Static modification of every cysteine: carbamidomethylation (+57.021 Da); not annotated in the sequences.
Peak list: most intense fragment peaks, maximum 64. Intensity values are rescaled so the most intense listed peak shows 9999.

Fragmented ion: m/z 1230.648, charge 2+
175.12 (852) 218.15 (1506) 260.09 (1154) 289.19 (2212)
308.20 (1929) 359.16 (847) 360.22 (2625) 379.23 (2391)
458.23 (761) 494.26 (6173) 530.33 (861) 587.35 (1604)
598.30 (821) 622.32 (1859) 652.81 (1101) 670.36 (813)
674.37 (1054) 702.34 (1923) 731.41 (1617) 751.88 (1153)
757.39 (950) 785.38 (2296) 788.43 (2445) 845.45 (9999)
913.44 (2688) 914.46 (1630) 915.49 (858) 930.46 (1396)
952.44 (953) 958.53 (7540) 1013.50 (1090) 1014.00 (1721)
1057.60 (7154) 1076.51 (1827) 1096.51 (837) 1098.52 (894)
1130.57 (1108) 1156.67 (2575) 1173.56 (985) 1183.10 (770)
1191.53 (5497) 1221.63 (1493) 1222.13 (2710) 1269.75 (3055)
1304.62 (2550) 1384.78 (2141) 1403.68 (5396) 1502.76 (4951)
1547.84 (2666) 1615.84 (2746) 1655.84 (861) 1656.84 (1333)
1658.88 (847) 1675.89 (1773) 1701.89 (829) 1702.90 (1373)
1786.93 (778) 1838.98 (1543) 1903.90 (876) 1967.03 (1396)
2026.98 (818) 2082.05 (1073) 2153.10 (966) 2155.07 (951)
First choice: PPIADQYQYDLVVLGGGSGGLAAAK (prob. 0.99)
Backbone bonds with an ion: 19 of 24
Source protein: thioredoxin-disulfide reductase (NADPH) (A0A7M7H1X1)
Position in protein: 2-26
Species: Nasonia vitripennis
Measured neutral mass: 2459.281 Da
Residues whose order the peaks leave open: P1-I3, G17-S18, G20-L21, A24-K25
Peak annotations: 218.15 = y2+ +AK; 289.19 = y3+ +A; 360.22 = y4+ +A; 530.33 = y6+ +GL; 587.35 = y7+ +G; 731.41 = y9+ +GS; 788.43 = y10+ +G; 845.45 = y11+ +G; 958.53 = y12+ +L; 1057.60 = y13+ +V; 1156.67 = y14+ +V; 1269.75 = y15+ +L; 1384.78 = y16+ +D; 1547.84 = y17+ +Y; 1675.89 = y18+ +Q; 1838.98 = y19+ +Y; 1967.03 = y20+ +Q; 2082.05 = y21+ +D; 2153.10 = y22+ +A; 308.20 = b3+ +PPI; 379.23 = b4+ +A; 494.26 = b5+ +D; 622.32 = b6+ +Q; 785.38 = b7+ +Y; 913.44 = b8+ +Q; 1076.51 = b9+ +Y; 1191.53 = b10+ +D; 1304.62 = b11+ +L; 1403.68 = b12+ +V; 1502.76 = b13+ +V; 1615.84 = b14+ +L; 1658.88 = y18-NH3+; 1655.84 = b15-NH3+; 2155.07 = b22-NH3+; 757.39 = a7+; 1221.63 = p-H2O++; 1222.13 = p-NH3++; 1656.84 = b15-NH3+ isotope

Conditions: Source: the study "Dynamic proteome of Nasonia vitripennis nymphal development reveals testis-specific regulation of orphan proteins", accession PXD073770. Sample species: Nasonia vitripennis. Digestion of the proteins employed trypsin. Spectrometer: Q Exactive HF.